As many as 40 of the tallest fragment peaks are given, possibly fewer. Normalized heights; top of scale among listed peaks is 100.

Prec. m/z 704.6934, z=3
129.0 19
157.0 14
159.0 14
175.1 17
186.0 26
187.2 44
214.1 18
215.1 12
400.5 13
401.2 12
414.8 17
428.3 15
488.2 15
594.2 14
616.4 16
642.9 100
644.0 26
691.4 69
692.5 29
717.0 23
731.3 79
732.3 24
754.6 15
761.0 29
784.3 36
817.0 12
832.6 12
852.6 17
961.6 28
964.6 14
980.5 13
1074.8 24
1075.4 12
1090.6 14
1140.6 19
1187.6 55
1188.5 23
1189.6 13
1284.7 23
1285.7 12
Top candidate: SSEKDLAPPPEECLQLISR
Confidence in the match: 99%
Modifications: none | Theoretical neutral mass: 2111.0569 Da | Mass error: +0.7 ppm | Bond coverage: 8 of 18 | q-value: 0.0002 | Taxon: Mus musculus | Stretches of unproven order: S1-A7, C13-L14, L16-R19
Annotated peaks:
129.0 19 unassigned
157.0 14 b2-H2O or y1-H2O
159.0 14 unassigned
175.1 17 y1 or b2
186.0 26 unassigned
187.2 44 unassigned
214.1 18 unassigned
215.1 12 unassigned
400.5 13 unassigned
401.2 12 unassigned
414.8 17 b8^2
428.3 15 unassigned
488.2 15 y4
594.2 14 y10^2
616.4 16 y5
642.9 100 y11^2
644.0 26 unassigned
691.4 69 y12^2
692.5 29 unassigned
717.0 23 unassigned
731.3 79 b7
732.3 24 b7 iso1
754.6 15 unassigned
761.0 29 unassigned
784.3 36 unassigned
817.0 12 unassigned
832.6 12 y7
852.6 17 unassigned
961.6 28 y8
964.6 14 unassigned
980.5 13 unassigned
1074.8 24 unassigned
1075.4 12 unassigned
1090.6 14 y9
1140.6 19 unassigned
1187.6 55 y10
1188.5 23 y10 iso1
1189.6 13 unassigned
1284.7 23 y11
1285.7 12 y11 iso1

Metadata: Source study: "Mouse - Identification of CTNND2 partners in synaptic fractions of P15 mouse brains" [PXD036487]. The sample comes from Mus musculus. The study seeks binding partners of the synaptic protein CTNND2 (delta-catenin) in developing synapses. Synaptic membrane fractions from postnatal day 15 mouse brains were immunoprecipitated with an anti-CTNND2 antibody or control rabbit IgG, and the bound proteins were identified by LC-MS/MS. Recorded for this sample: strain: Swiss; material: brain synaptic membrane fraction; time: postnatal day 15. The protease used was trypsin. The measurements used Orbitrap Fusion as the mass spectrometer and HCD for fragmentation. Fragment tolerance: 0.5 m/z.